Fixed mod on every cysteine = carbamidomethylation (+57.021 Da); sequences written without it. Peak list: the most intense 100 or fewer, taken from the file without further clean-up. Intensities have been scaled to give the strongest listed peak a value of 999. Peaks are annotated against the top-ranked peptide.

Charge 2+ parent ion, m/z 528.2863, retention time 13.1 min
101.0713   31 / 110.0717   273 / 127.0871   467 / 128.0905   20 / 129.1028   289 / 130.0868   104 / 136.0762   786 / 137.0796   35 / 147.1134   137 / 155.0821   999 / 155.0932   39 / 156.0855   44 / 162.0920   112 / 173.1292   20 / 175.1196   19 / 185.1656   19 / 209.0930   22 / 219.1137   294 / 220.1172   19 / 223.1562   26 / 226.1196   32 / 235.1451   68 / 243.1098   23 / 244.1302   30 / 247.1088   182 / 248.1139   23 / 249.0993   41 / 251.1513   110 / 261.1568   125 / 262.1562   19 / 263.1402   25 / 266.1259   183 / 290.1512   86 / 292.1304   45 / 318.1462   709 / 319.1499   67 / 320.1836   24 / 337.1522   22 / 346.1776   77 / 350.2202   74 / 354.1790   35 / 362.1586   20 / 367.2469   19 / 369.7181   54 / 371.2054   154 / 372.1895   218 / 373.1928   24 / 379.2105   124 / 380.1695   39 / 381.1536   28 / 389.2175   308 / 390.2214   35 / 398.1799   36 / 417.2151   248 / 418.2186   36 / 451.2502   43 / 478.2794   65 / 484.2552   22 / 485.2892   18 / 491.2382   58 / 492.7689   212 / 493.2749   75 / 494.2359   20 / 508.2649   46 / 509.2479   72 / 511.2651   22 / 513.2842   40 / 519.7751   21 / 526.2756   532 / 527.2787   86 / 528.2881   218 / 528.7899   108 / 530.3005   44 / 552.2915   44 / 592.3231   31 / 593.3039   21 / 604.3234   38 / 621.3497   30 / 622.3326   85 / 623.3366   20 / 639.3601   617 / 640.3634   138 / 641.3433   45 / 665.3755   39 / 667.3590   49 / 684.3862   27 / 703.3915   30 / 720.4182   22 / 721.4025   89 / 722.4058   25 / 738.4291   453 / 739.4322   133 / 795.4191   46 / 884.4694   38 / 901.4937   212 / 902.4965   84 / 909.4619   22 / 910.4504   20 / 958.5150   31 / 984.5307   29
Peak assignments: 147.11: y1+, 261.16: y2+, 389.22: y3+, 526.28: y4+, 639.36: y5+, 320.18: y5++, 738.43: y6+, 369.72: y6++, 901.49: y7+, 451.25: y7++, 958.52: y8+, 155.08: b2+, 318.15: b3+, 417.22: b4+, 530.30: b5+, 667.36: b6+, 795.42: b7+, 909.46: b8+, 129.10: y1-H2O+, 130.09: y1-NH3+, 244.13: y2-NH3+, 371.21: y3-H2O+, 372.19: y3-NH3+, 508.26: y4-H2O+, 509.25: y4-NH3+, 622.33: y5-NH3+, 721.40: y6-NH3+, 884.47: y7-NH3+, 127.09: a2+, 290.15: a3+, 519.78: precursor-NH3++, 528.29: precursor++, 223.16: LH-CO internal, 235.15: YV-CO internal, 243.11: QN internal, 251.15: LH internal, 263.14: YV internal, 266.13: HQ internal, 350.22: VLH internal, 379.21: LHQ internal, 380.17: HQN internal, 478.28: VLHQ internal, 513.28: YVLH internal, 101.07: immonium Q, 110.07: immonium H, 136.08: immonium Y, 128.09: a2+ isotope, 137.08: immonium Y isotope, 156.09: b2+ isotope, 319.15: b3+ isotope, 373.19: y3-NH3+ isotope, 390.22: y3+ isotope, 418.22: b4+ isotope, 527.28: y4+ isotope, 528.79: precursor++ isotope, 623.34: y5-NH3+ isotope, 640.36: y5+ isotope, 722.41: y6-NH3+ isotope, 739.43: y6+ isotope, 902.50: y7+ isotope
Ranked matches:
* [Delta:H(2)C(2)]-AGYVLHQNK, probability 0.85
PTMs: an acetaldehyde adduct on the N-terminus
Mass error: +2.0 ppm
Intensity explained: 83%
Bond coverage: 8 of 8
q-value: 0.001
Stretches of unproven order: none

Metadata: Origin (species): Mus musculus. Aged female mice were fed a high-fat diet with angiotensin II infusion to model HFpEF, then treated with semaglutide, vehicle or pair feeding, and compared with chow controls. Left ventricle and plasma proteomes were measured. Recorded for this sample: material: blood plasma. The sample was digested using trypsin. The data were collected using HCD fragmentation.